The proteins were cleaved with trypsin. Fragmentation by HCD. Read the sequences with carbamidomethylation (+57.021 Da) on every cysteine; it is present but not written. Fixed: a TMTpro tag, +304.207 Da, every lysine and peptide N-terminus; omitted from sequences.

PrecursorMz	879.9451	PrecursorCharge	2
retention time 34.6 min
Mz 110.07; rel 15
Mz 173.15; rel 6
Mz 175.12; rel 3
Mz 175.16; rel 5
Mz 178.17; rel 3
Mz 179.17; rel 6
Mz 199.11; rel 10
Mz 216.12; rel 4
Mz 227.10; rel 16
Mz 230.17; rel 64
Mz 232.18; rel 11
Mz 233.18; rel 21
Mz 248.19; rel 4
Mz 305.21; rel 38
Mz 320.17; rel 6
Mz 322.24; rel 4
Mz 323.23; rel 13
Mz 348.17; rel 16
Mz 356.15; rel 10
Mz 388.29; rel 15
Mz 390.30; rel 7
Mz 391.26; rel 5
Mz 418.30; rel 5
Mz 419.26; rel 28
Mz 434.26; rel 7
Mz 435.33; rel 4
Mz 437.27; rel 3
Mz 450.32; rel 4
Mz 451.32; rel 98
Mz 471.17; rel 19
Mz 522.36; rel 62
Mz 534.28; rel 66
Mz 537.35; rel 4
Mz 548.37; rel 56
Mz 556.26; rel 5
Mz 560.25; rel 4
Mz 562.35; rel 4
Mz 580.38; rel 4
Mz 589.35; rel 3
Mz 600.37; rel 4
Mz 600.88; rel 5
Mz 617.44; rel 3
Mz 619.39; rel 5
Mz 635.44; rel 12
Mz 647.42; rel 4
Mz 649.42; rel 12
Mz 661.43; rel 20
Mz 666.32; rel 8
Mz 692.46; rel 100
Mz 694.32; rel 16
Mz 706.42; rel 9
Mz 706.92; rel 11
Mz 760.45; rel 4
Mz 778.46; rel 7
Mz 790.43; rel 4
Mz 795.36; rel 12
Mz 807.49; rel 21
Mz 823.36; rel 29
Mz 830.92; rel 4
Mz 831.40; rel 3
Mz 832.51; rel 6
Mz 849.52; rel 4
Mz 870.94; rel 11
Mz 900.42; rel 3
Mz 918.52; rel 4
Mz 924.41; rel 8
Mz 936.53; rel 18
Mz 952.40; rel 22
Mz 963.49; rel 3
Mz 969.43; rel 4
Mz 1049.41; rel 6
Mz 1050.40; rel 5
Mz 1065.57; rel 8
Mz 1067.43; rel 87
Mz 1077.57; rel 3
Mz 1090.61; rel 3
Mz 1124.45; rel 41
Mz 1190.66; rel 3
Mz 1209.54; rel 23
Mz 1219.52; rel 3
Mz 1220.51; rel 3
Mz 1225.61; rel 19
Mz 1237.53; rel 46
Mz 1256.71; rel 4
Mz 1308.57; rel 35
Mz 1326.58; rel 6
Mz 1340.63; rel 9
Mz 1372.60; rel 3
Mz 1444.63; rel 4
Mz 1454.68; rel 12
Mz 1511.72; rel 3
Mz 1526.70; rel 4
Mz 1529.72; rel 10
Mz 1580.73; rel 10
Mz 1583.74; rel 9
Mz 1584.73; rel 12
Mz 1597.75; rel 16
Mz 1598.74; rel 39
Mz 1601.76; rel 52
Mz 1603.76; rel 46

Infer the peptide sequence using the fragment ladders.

The precursor has m/z 879.9451 and charge 2+, which gives a neutral mass of 1757.876 Da.

y ions: C-terminus first, starting mass water plus a proton (19.018):
y1 451.32: +432.30 = K(+304.21)
y2 522.36: +71.04 = A
y3 635.44: +113.08 = L/I
y4 692.46: +57.02 = G
y5 807.49: +115.03 = a gap consistent with D
y6 936.53: +129.04 = E
y7 1065.57: +129.04 = E
y8 1225.61: +160.04 = C(+57.02)
y9 1340.63: +115.02 = D
Last y -> MH+ (whole peptide): 418.25 = N with the terminal +304.21

With a proton (1.007) as the starting point, the b ladder from the N-terminus reads:
b1 419.26: +418.25 = N with the terminal +304.21
b2 534.28: +115.02 = D
b3 694.32: +160.04 = C(+57.02)
b4 823.36: +129.04 = E
b5 952.40: +129.04 = E
b6 1067.43: +115.03 = a gap consistent with D
b7 1124.45: +57.02 = G
b8 1237.53: +113.08 = L/I
b9 1308.57: +71.04 = A
Taking water and the last b ion from MH+ leaves 432.30 = K(+304.21)

Combined: NDCEE[115.03]GLAK. These steps give only the mass of each gap. Mass does not tell L from I, so L stands for either.

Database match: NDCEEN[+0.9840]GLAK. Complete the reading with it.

Gap 115.03 -> N[+0.9840] (115.027)
Calculated mass 1757.875 Da; observed 1757.876 Da.

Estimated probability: 0.99
Peak identities: whole tag = 305.21, a1 = 391.26, b1 = 419.26, y1 = 451.32, y2 = 522.36, b2 = 534.28, y3 = 635.44, a3 = 666.32, y4 = 692.46, b3 = 694.32, a4 = 795.36, y5 = 807.49, b4 = 823.36, precursor-H2O^2 = 870.94, y6-H2O = 918.52, a5 = 924.41, y6 = 936.53, b5 = 952.40, b6-H2O = 1049.41, b6-NH3 = 1050.40, y7 = 1065.57, b6 = 1067.43, b7 = 1124.45, a8 = 1209.54, b8-H2O = 1219.52, b8-NH3 = 1220.51, y8 = 1225.61, b8 = 1237.53, b9 = 1308.57, y9 = 1340.63